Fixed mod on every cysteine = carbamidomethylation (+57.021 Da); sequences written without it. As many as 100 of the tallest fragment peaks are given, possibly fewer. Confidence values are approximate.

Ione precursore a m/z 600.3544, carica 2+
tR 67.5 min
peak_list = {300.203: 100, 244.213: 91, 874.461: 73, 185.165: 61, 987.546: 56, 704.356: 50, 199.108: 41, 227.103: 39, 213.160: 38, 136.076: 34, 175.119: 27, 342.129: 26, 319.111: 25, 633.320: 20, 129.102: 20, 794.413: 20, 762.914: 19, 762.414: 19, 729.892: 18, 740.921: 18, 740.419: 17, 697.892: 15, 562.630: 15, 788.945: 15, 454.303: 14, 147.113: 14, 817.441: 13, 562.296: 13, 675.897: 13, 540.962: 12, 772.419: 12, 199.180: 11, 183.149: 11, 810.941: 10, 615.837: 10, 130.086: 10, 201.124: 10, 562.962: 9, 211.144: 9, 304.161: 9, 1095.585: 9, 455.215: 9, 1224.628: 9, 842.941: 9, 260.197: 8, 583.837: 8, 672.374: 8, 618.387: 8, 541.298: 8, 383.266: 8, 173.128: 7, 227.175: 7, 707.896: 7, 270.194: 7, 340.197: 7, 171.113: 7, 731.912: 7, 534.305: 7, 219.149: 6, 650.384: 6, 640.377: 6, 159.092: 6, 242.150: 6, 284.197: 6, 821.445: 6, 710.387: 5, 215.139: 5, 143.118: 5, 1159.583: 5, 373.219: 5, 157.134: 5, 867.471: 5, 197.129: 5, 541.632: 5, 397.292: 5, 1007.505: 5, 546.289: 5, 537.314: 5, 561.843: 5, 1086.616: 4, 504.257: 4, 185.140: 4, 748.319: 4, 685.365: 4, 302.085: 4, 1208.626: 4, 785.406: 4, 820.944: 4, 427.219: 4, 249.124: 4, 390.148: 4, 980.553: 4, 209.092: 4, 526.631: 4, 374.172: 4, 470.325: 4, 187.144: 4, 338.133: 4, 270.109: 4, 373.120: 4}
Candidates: {"LVIGIASIEER": "99%"}
Chemical formula: C53H94N14O17
Calculated monoisotopic mass: 1198.6921 Da
Error: +1.8 ppm
Bonds covered: 9 of 10
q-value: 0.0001
Protein's organism: Entamoeba histolytica
Order not fixed by the main ion series: I8-E9
Peak identities:
ion	m/z
y1	175.119
y2	304.161
y4	546.289
y5	633.320
y6	704.356
y7	817.441
y8	874.461
y9	987.546
y10	1086.616
b2	213.160
b4	383.266
a2	185.165
int. GIA	242.150
int. IGI	284.197

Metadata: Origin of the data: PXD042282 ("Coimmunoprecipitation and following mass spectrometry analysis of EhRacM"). The sample material stems from Entamoeba histolytica HM-1:IMSS. Experimental condition: strain: HM-1:IMSS; material: trophozoites; genotype: empty vector (pEhEx-HA mock); treatment: DSP crosslinking; medium: BIS medium; extract: anti-HA co-immunoprecipitation eluate. Peptides were generated by digestion with trypsin. Instrument of acquisition: Orbitrap Fusion Lumos.